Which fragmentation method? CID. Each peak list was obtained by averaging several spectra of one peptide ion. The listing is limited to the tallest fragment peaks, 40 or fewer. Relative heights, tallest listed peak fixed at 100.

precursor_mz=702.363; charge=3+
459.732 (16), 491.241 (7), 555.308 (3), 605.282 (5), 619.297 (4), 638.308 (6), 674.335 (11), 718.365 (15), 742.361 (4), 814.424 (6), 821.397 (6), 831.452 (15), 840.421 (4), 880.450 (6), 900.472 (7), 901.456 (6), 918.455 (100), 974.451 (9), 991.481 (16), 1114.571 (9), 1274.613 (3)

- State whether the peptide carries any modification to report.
  Yes. Mods: carbamidomethylation on C8.

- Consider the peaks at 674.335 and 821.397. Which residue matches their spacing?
  Spacing 147.062 -> phenylalanine (F), residue mass 147.068.

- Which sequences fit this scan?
    VDYLNLLC(+57.02)PVPFEEIQR, very high, 99%

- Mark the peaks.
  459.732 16 y(7)^2+
491.241 7 b(4)
555.308 3 none
605.282 5 b(5)
619.297 4 none
638.308 6 none
674.335 11 y(5)
718.365 15 b(6)
742.361 4 y(12)-NH3^2+
814.424 6 b(7)-NH3
821.397 6 y(6)
831.452 15 b(7)
840.421 4 none
880.450 6 none
900.472 7 none
901.456 6 none
918.455 100 y(7)
974.451 9 b(8)-NH3
991.481 16 b(8)
1114.571 9 y(9)
1274.613 3 y(10)

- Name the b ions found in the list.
  b4, b5, b6, b7 and b8.

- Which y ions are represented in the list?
  y5, y6, y7, y9 and y10.

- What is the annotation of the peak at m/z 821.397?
  At m/z 821.397 the ion is y(6), which denotes the last 6 residues (FEEIQR), charge 1+.

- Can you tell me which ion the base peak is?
  The ion y(7) accounts for m/z 918.455: the last 7 residues (PFEEIQR), charge 1+.